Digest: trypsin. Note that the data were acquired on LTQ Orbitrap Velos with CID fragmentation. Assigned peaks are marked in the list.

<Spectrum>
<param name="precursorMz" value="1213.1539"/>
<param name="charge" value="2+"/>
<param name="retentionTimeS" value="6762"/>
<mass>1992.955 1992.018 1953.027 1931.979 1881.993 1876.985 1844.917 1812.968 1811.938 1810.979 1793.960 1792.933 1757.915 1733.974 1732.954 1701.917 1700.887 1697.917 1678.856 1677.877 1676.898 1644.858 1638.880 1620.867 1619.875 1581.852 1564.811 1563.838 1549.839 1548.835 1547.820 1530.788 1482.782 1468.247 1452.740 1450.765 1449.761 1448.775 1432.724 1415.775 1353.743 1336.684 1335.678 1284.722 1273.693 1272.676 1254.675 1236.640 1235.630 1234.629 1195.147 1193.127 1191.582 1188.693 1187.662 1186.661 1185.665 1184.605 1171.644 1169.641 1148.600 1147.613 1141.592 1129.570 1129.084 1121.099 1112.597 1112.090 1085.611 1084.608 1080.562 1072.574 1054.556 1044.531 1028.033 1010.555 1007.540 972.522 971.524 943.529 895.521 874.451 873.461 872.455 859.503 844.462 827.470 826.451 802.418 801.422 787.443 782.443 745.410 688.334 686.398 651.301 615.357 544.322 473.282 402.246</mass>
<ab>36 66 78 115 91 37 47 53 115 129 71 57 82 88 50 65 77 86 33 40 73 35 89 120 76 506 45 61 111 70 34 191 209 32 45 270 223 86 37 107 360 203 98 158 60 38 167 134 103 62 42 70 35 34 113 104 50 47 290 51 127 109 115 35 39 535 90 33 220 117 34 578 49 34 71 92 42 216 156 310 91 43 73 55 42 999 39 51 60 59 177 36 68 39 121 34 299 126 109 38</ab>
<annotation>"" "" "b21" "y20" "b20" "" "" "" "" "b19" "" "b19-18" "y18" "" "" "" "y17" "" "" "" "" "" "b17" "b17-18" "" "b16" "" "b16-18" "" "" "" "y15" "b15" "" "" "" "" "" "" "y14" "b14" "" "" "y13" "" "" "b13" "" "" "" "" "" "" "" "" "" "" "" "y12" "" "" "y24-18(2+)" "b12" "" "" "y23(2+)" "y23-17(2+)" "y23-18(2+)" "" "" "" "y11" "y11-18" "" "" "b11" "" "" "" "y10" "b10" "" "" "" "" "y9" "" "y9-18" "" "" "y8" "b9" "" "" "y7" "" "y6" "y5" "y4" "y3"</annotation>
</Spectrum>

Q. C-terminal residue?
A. Arginine (R).

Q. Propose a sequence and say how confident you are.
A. IAPLVSSGGLDMLVEVGTAAAAINR (high, 99%)

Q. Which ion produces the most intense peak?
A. It is y9 at m/z 844.462: the last 9 residues (GTAAAAINR), charge 1+.

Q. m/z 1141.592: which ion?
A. Peak m/z 1141.592 -> b12: the first 12 residues (IAPLVSSGGLDM), charge 1+.

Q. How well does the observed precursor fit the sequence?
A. Calculation gives m/z 1213.1596, hence an error of -4.7 ppm.